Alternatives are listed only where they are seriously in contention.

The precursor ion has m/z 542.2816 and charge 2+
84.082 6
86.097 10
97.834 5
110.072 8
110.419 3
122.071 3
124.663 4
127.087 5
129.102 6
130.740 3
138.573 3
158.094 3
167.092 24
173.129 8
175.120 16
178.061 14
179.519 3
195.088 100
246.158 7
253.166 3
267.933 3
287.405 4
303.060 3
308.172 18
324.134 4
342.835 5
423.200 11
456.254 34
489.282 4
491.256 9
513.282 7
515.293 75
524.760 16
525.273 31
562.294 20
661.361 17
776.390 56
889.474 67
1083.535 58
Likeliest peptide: GHIDVAASASR [very strong]
Calculated mass: 1082.5469 Da | Explained intensity: 53% | Cleavages seen: 6 of 10 | Taxon: Pseudomonas aeruginosa
Fragment ions: b2 195.088, y9 889.474, y8 776.390, a2 167.092, y6 562.294, b3 308.172, y7 661.361, y1 175.120, b4 423.200, immonium L/I 86.097, y5 491.256, immonium H 110.072, y1-NH3 158.094

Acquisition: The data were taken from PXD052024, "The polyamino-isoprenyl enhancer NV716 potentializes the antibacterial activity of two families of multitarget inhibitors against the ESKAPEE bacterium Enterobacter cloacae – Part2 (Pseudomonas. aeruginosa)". The sample derives from Pseudomonas aeruginosa BWHPSA046. Sample conditions: strain: PAO1; material: total cell lysate; extract: streptavidin enrichment of desthiobiotin-clicked proteins. The proteins had been digested by trypsin. The peptides were measured on Q Exactive Plus. Multiply charged fragments may be listed at their singly charged m/z, since the data were charge-deconvoluted.